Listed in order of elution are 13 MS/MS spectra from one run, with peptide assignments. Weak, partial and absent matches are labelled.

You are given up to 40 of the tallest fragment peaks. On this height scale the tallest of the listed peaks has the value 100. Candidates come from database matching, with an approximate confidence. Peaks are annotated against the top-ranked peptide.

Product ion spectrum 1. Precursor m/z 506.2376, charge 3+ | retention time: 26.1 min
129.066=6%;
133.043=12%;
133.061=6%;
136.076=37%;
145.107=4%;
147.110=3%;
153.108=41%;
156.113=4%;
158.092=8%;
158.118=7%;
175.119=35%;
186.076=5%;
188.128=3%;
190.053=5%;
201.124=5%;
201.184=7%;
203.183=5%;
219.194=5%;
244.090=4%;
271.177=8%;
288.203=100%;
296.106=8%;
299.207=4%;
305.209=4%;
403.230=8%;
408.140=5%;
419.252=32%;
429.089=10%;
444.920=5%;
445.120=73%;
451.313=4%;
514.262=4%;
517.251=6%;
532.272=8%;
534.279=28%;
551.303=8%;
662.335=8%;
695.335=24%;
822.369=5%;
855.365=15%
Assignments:
m/z 133.043: immonium C(cam)
m/z 136.076: immonium Y
m/z 158.092: y(1)-NH3
m/z 175.119: y(1)
m/z 244.090: DQ internal
m/z 271.177: y(2)-NH3
m/z 288.203: y(2)
m/z 305.209: tag ion
m/z 403.230: y(3)
m/z 408.140: YED internal
m/z 419.252: b(1)
m/z 514.262: y(4)-H2O
m/z 517.251: b(2)-NH3
m/z 532.272: y(4)
m/z 534.279: b(2)
m/z 662.335: b(3)
m/z 695.335: y(5)
m/z 822.369: b(4)
m/z 855.365: y(6)
Peptide matches:
1) (itraq8)-NDQC(cam)YEDIR, 0.99
Mass error: -1.4 ppm
Backbone bonds with an ion: 8 of 8
Source protein: Coronin-1B (Coro1b, O89046)
Observed mass: 1515.691 Da

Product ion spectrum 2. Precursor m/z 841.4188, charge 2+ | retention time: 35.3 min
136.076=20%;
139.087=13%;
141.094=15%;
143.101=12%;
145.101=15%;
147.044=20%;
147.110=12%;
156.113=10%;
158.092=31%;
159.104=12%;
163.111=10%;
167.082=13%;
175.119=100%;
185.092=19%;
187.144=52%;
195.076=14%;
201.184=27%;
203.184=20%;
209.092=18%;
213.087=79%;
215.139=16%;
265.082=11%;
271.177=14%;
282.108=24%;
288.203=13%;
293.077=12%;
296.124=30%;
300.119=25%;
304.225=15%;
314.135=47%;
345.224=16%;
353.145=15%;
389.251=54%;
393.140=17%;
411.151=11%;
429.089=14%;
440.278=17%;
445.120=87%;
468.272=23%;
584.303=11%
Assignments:
m/z 136.076: immonium Y
m/z 158.092: y(1)-NH3
m/z 175.119: y(1)
m/z 271.177: y(2)-NH3
m/z 282.108: PDS-H2O internal
m/z 288.203: y(2)
m/z 296.124: PDT-H2O internal
m/z 300.119: PDS internal
m/z 314.135: PDT internal
m/z 389.251: y(3)
m/z 440.278: a(1)
m/z 468.272: b(1)
m/z 584.303: y(5)-NH3
Peptide matches:
1) (itraq8)-YEPDSANPDTLR, 0.90
Mass error: -1.9 ppm
Backbone bonds with an ion: 4 of 11
Source protein: tRNA (cytosine(34)-C(5))-methyltransferase (Nsun2, D4A3S8)
Observed mass: 1680.823 Da

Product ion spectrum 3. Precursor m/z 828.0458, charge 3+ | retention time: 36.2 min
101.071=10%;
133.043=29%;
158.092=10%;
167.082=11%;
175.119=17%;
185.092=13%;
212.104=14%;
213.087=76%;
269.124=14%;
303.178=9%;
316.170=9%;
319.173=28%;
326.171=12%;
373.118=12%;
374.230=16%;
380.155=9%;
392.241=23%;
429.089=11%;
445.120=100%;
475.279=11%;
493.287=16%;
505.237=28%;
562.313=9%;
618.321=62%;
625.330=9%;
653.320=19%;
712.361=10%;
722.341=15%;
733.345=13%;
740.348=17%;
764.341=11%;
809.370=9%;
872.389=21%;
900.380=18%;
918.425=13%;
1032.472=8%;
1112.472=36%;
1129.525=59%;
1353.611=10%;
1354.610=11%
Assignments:
m/z 101.071: immonium Q
m/z 133.043: immonium C(cam)
m/z 158.092: y(1)-NH3
m/z 175.119: y(1)
m/z 185.092: PD-CO internal
m/z 212.104: PN internal
m/z 213.087: PD internal
m/z 269.124: PNG internal
m/z 319.173: y(3)
m/z 326.171: PDL internal
m/z 373.118: C(cam)PD internal
m/z 392.241: b(1)
m/z 475.279: b(2)-H2O
m/z 493.287: b(2)
m/z 505.237: y(5)
m/z 618.321: y(6)
m/z 625.330: a(3)
m/z 653.320: b(3)
m/z 712.361: a(4)
m/z 722.341: b(4)-H2O
m/z 733.345: y(7)
m/z 740.348: b(4)
m/z 872.389: a(5)
m/z 900.380: b(5)
m/z 918.425: y(9)
m/z 1032.472: y(10)
m/z 1112.472: b(7)
m/z 1129.525: y(11)
m/z 1353.611: b(9)
m/z 1354.610: b(9) M+1
Peptide matches:
1) (itraq8)-STC(cam)SC(cam)PDLQPNGQDLGESGR, 0.99
Mass error: -0.5 ppm
Backbone bonds with an ion: 14 of 19
Source protein: Nardilysin (Nrdc, P47245)
Observed mass: 2481.116 Da

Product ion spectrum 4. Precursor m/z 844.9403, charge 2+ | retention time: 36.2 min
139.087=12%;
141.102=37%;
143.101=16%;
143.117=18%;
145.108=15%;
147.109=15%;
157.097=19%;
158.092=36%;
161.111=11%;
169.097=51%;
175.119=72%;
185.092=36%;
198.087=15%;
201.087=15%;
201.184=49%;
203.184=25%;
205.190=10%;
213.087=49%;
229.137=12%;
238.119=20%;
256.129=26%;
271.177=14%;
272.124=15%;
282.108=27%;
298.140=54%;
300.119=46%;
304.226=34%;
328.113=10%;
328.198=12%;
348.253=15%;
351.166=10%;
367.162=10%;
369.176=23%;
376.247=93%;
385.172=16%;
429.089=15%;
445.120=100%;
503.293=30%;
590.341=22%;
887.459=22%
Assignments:
m/z 158.092: y(1)-NH3
m/z 175.119: y(1)
m/z 238.119: SPA-H2O internal
m/z 256.129: SPA internal
m/z 271.177: y(2)-NH3
m/z 272.124: AEA internal
m/z 282.108: PDS-H2O internal
m/z 298.140: PAE internal
m/z 300.119: PDS internal
m/z 328.113: DPD internal
m/z 328.198: y(3)-NH3
m/z 348.253: a(1)
m/z 369.176: PAEA internal
m/z 376.247: b(1)
m/z 385.172: SPAE internal
m/z 503.293: y(5)
m/z 590.341: b(3)
m/z 887.459: y(9)
Peptide matches:
1) (itraq8)-AVDPDSPAEASGLR, 0.90
Mass error: -1.4 ppm
Backbone bonds with an ion: 5 of 13
Source protein: Na(+)/H(+) exchange regulatory cofactor NHE-RF1 (Nherf1, Q9JJ19)
Observed mass: 1687.866 Da

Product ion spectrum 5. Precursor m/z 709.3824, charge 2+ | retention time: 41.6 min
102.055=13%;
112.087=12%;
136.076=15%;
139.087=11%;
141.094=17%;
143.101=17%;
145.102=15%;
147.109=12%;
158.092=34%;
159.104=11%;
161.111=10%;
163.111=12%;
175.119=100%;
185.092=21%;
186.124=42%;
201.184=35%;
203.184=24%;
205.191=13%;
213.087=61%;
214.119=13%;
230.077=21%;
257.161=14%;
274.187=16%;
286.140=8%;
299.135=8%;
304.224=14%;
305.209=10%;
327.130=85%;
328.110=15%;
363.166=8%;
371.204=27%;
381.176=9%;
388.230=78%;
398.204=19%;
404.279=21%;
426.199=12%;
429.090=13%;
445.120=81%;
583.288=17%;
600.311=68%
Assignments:
m/z 102.055: immonium E
m/z 112.087: immonium R-NH3
m/z 158.092: y(1)-NH3
m/z 175.119: y(1)
m/z 257.161: y(2)-NH3
m/z 274.187: y(2)
m/z 286.140: GLD internal
m/z 305.209: tag ion
m/z 327.130: PDN internal
m/z 328.110: DPD internal
m/z 371.204: y(3)-NH3
m/z 388.230: y(3)
m/z 404.279: b(1)
m/z 426.199: PDNV internal
m/z 583.288: y(5)-NH3
m/z 600.311: y(5)
Peptide matches:
1) (itraq8)-VEGLDPDNVR, 0.99
Mass error: -0.9 ppm
Backbone bonds with an ion: 5 of 9
Source protein: G-patch domain and KOW motifs-containing protein (Gpkow, G3V8Z3)
Observed mass: 1416.750 Da

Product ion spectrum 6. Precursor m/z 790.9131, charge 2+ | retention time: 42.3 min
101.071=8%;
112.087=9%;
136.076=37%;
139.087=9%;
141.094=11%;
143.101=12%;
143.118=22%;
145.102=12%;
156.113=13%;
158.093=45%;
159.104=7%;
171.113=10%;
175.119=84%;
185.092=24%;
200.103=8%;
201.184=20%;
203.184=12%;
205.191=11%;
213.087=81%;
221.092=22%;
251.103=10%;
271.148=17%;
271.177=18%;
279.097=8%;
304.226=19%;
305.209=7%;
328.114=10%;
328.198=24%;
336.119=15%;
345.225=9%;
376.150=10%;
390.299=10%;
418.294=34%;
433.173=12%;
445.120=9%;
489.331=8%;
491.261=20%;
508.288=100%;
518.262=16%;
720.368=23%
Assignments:
m/z 101.071: immonium Q
m/z 112.087: immonium R-NH3
m/z 136.076: immonium Y
m/z 143.118: GL-CO internal
m/z 158.093: y(1)-NH3
m/z 171.113: GL internal
m/z 175.119: y(1)
m/z 185.092: DP-CO internal
m/z 200.103: AQ internal
m/z 213.087: DP internal
m/z 221.092: YG internal
m/z 251.103: DY-CO internal
m/z 271.177: y(2)-NH3
m/z 279.097: DY internal
m/z 305.209: tag ion
m/z 328.114: DPD internal
m/z 328.198: y(3)-NH3
m/z 336.119: DYG internal
m/z 345.225: y(3)
m/z 376.150: PDY internal
m/z 390.299: a(1)
m/z 418.294: b(1)
m/z 433.173: PDYG internal
m/z 489.331: b(2)
m/z 491.261: y(4)-NH3
m/z 508.288: y(4)
m/z 720.368: y(6)
Peptide matches:
1) (itraq8)-LAQEDPDYGLR, 0.99
Mass error: -2.1 ppm
Backbone bonds with an ion: 6 of 10
Source protein: Catalase (Cat, P04762)
Observed mass: 1579.812 Da

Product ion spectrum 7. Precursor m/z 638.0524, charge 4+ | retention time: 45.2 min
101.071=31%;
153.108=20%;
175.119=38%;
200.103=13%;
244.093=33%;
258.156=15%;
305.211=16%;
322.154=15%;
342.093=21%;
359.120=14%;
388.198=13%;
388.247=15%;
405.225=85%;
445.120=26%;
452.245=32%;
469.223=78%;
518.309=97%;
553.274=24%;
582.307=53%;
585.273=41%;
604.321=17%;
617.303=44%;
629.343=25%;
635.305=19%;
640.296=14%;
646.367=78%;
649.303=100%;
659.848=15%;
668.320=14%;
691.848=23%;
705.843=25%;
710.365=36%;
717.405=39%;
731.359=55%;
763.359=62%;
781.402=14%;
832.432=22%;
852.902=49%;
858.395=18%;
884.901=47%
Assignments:
m/z 101.071: immonium Q
m/z 175.119: y(1)
m/z 200.103: AQ internal
m/z 244.093: DQ internal
m/z 258.156: y(2)-CH4SO
m/z 305.211: tag ion
m/z 322.154: y(2)
m/z 359.120: DQD internal
m/z 405.225: y(3)-CH4SO
m/z 452.245: b(1)
m/z 469.223: y(3)
m/z 518.309: y(4)-CH4SO
m/z 582.307: y(4)
m/z 585.273: b(7)^2
m/z 604.321: b(3)-CH4SO
m/z 640.296: b(8)-H2O^2
m/z 646.367: y(5)-CH4SO
m/z 649.303: b(8)^2
m/z 668.320: b(3)
m/z 705.843: b(9)^2
m/z 710.365: y(5)
m/z 717.405: y(6)-CH4SO
m/z 763.359: b(10)^2
m/z 781.402: y(6)
m/z 832.432: y(7)-CH4SO
m/z 884.901: b(12)^2
Peptide matches:
1) (itraq8)-M(ox)TDTERDQIDQDAQIFM(ox)R, 0.99
Mass error: -1.4 ppm
Backbone bonds with an ion: 12 of 17
Source protein: Syntaxin-18 (Stx18, Q68FW4)
Observed mass: 2548.180 Da

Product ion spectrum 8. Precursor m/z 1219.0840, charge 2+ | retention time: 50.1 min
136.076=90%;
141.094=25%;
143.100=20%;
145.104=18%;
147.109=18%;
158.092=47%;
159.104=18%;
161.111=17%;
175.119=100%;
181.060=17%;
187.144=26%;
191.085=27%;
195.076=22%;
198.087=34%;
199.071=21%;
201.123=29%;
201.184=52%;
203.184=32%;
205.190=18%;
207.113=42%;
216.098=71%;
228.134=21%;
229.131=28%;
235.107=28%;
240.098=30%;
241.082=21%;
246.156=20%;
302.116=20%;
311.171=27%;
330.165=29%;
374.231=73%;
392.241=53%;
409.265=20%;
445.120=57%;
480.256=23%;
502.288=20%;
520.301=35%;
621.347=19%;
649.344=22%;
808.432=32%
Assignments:
m/z 136.076: immonium Y
m/z 158.092: y(1)-NH3
m/z 175.119: y(1)
m/z 229.131: y(2)-NH3
m/z 246.156: y(2)
m/z 330.165: TLD internal
m/z 392.241: b(1)
m/z 480.256: y(4)
m/z 502.288: b(2)-H2O
m/z 520.301: b(2)
m/z 621.347: a(3)
m/z 649.344: b(3)
m/z 808.432: y(7)
Peptide matches:
1) (itraq8)-SQEQM(ox)DNFTLDINTAYAR, 0.90
Mass error: +0.0 ppm
Backbone bonds with an ion: 7 of 17
Source protein: MICOS complex subunit Mic60 (Immt, Q3KR86)
Observed mass: 2436.153 Da

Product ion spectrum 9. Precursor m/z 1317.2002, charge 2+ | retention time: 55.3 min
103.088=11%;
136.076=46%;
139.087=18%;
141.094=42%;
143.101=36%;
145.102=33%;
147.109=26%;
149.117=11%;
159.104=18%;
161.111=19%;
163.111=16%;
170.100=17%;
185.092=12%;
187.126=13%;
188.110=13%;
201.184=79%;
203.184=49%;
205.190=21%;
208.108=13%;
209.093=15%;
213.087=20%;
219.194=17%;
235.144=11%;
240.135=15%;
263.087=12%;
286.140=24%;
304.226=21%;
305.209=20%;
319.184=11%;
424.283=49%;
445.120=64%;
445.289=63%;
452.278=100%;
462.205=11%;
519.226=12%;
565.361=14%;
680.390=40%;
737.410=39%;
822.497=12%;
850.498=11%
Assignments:
m/z 136.076: immonium Y
m/z 263.087: y(2)
m/z 286.140: LDG internal
m/z 305.209: tag ion
m/z 424.283: a(1)
m/z 452.278: b(1)
m/z 565.361: b(2)
m/z 680.390: b(3)
m/z 737.410: b(4)
m/z 822.497: a(5)
m/z 850.498: b(5)
Peptide matches:
1) (itraq8)-FLDGIYVSEK(itraq8)GTVQQPDE, 0.90
Mass error: +0.5 ppm
Backbone bonds with an ion: 6 of 17
Observed mass: 2632.386 Da

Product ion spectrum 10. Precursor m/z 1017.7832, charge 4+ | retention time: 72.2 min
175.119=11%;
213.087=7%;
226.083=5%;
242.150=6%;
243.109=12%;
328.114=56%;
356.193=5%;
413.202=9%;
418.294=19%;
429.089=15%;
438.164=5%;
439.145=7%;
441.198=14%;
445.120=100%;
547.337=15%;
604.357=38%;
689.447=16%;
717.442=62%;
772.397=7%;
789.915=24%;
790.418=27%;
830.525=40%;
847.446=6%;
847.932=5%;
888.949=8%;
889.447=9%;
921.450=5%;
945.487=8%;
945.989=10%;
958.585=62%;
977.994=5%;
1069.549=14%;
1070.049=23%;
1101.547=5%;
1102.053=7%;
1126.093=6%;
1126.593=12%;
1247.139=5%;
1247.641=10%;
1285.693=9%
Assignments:
m/z 175.119: y(1)
m/z 213.087: PD internal
m/z 242.150: IQ internal
m/z 243.109: NQ internal
m/z 328.114: PDD internal
m/z 356.193: INQ internal
m/z 418.294: b(1)
m/z 441.198: PDDL internal
m/z 547.337: b(2)
m/z 604.357: b(3)
m/z 689.447: a(4)
m/z 717.442: b(4)
m/z 772.397: y(19)^3
m/z 789.915: y(13)^2
m/z 790.418: y(13)^2 M+1
m/z 830.525: b(5)
m/z 958.585: b(6)
m/z 1069.549: y(18)-CH4SO^2
m/z 1070.049: y(18)-CH4SO^2 M+1
m/z 1101.547: y(18)^2
m/z 1102.053: y(18)^2 M+1
m/z 1285.693: b(9)
Peptide matches:
1) (itraq8)-LEGLIQPDDLINQLTFIM(ox)DANQTYLVSERLER, 0.90
Mass error: -3.8 ppm
Backbone bonds with an ion: 11 of 31
Observed mass: 4067.104 Da

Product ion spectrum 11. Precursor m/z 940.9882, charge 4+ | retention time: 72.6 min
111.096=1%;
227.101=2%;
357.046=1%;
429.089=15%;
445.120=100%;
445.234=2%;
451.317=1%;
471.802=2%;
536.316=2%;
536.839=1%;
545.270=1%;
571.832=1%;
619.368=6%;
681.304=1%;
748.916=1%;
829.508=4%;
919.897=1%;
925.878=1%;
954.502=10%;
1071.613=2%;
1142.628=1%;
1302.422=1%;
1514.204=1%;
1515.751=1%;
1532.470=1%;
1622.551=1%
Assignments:
m/z 545.270: y(5)
m/z 619.368: b(4)
m/z 829.508: b(6)
m/z 954.502: y(9)
m/z 1071.613: b(8)
m/z 1514.204: y(29)-H2O^2
Peptide matches:
1) (itraq8)-AATAPLLEAVDNLSAFASNPEFSSVPAQISPEGR, 0.60
Observed mass: 3759.924 Da

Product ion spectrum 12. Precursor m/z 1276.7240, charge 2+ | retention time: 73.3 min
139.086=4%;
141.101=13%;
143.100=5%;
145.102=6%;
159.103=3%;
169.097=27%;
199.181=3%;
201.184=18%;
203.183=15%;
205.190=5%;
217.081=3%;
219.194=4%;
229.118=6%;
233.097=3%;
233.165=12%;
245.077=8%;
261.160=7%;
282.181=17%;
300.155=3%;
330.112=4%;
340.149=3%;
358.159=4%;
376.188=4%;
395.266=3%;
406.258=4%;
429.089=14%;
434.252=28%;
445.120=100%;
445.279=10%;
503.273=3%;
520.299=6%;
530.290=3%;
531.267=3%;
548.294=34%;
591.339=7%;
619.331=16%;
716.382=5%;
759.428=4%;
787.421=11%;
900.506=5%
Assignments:
m/z 282.181: PAI internal
m/z 300.155: IDA internal
m/z 340.149: IDE-H2O internal
m/z 358.159: IDE internal
m/z 376.188: FID internal
m/z 395.266: PAII internal
m/z 406.258: a(1)
m/z 434.252: b(1)
m/z 445.279: AIIF internal
m/z 520.299: a(2)
m/z 530.290: b(2)-H2O
m/z 531.267: b(2)-NH3
m/z 548.294: b(2)
m/z 591.339: a(3)
m/z 619.331: b(3)
m/z 716.382: b(4)
m/z 759.428: a(5)
m/z 787.421: b(5)
m/z 900.506: b(6)
Peptide matches:
1) (itraq8)-ENAPAIIFIDEIDAIATK(itraq8), 0.90
Mass error: -1.0 ppm
Backbone bonds with an ion: 6 of 17
Source protein: 26S proteasome regulatory subunit 6B (Psmc4, Q63570)
Observed mass: 2551.433 Da

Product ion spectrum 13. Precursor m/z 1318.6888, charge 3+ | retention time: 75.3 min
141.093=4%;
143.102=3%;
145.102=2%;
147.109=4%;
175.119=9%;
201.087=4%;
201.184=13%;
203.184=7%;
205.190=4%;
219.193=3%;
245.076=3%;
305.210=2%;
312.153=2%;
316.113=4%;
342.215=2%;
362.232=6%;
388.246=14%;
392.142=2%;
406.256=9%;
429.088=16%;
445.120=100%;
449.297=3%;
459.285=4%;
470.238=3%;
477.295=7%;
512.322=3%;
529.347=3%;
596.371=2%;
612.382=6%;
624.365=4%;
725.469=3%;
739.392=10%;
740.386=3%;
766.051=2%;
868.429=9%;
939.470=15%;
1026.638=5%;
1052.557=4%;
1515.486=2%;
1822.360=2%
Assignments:
m/z 175.119: y(1)
m/z 305.210: tag ion
m/z 316.113: DEA internal
m/z 392.142: FDE internal
m/z 406.256: b(1)
m/z 449.297: a(2)
m/z 459.285: b(2)-H2O
m/z 477.295: b(2)
m/z 512.322: y(4)-NH3
m/z 529.347: y(4)
m/z 596.371: a(3)
m/z 612.382: y(5)-CH4SO
m/z 624.365: b(3)
m/z 725.469: y(6)-CH4SO
m/z 739.392: b(4)
m/z 740.386: b(4) M+1
m/z 868.429: b(5)
m/z 939.470: b(6)
m/z 1026.638: y(9)-CH4SO
m/z 1052.557: b(7)
Peptide matches:
1) (itraq8)-TAFDEAIAELDTLNEESYK(itraq8)DSTLIM(ox)QLLR, 0.90
Mass error: +0.1 ppm
Backbone bonds with an ion: 9 of 28
Source protein: 14-3-3 protein beta/alpha (Ywhab, P35213)
Observed mass: 3953.045 Da

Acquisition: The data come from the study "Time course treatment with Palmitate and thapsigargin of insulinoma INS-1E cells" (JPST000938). Organism: Rattus rattus. Sample conditions: material: INS-1E insulinoma cells; strain: INS-1E. The proteins were cleaved with trypsin. Note that the data were acquired on LTQ Orbitrap Velos with HCD fragmentation.